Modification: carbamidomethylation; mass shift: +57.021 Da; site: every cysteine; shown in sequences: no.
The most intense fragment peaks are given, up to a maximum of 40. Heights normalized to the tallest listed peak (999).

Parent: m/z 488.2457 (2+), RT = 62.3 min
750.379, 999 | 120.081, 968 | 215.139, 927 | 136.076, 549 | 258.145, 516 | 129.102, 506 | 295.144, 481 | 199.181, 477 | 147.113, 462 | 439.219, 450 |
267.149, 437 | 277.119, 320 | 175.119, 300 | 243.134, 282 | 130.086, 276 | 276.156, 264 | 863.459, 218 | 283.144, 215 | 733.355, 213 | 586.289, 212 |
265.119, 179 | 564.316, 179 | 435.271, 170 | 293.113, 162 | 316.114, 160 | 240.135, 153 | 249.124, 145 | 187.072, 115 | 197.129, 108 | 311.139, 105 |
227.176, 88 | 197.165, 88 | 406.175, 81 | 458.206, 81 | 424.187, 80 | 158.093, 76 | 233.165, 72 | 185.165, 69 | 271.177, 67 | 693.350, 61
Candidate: LEFFYEK (near certain, 99%)
Modifications: none
Formula: C49H66N8O13
Monoisotopic mass: 974.4749 Da
Matched intensity: 70%
Backbone bonds with an ion: 5 of 6
Source protein: UDP-N-acetylmuramoylalanine--D-glutamate ligase (murD, Q73QS3)
Neutral mass: 974.477 Da
Order taken from the database: L1-E2
What each peak is: 120.081: Imm-F, 215.139: a2, 136.076: Imm-Y, 258.145: y2-H2O, 129.102: y1-H2O, 295.144: internal FF, 147.113: y1, 439.219: y3, 267.149: internal FF-CO, 277.119: internal EF, 243.134: b2, 130.086: y1-NH3, 276.156: y2, 283.144: internal FY-CO, 733.355: y5, 586.289: y4, 265.119: internal YE-CO, 293.113: internal YE, 249.124: internal EF-CO, 311.139: internal FY, 406.175: internal EFF-H2O, 458.206: internal FFY, 424.187: internal EFF
Probably co-isolated: IIGEEFIR/2 at m/z 488.78, with 175.119: y1, 227.176: b2, 435.271: y3, 564.316: y4, 750.379: y6, 863.459: y7

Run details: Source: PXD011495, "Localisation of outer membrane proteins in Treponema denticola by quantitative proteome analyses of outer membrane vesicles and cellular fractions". Sampled organism(s): Treponema denticola ATCC 35405. Label-free proteomics of Treponema denticola outer membrane vesicles and cellular fractions to localise outer membrane proteins and lipoproteins. Whole cell samples are compared with other fractions across replicates. Experimental condition: strain: ATCC 35405. For digestion, trypsin was used. MS/MS on Q Exactive, fragmentation by HCD.